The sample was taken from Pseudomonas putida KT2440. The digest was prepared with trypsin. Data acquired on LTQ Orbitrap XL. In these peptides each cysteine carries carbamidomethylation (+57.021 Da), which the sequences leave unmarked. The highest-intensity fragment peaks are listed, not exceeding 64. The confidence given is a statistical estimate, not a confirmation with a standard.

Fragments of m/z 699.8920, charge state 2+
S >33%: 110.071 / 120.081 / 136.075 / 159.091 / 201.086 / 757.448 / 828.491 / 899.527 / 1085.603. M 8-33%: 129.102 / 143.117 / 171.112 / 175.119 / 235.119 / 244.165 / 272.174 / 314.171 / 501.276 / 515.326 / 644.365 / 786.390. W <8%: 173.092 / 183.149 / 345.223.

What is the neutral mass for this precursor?
By the relation M = (m/z − 1.00728) × 2, M is 1397.769 Da.

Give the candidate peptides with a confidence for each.
EAIWAALEAVGLR (0.99)

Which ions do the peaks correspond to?
  143.117 internal-AV-CO
  159.091 Imm-W
  171.112 internal-AV
  173.092 a2+
  175.119 y1+
  201.086 b2+
  314.171 b3+
  345.223 y3+
  515.326 y5+
  644.365 y6+
  757.448 y7+
  828.491 y8+
  899.527 y9+
  1085.603 y10+

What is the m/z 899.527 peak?
What appears at m/z 899.527 is y9+, namely the last 9 residues (AALEAVGLR), charge 1+.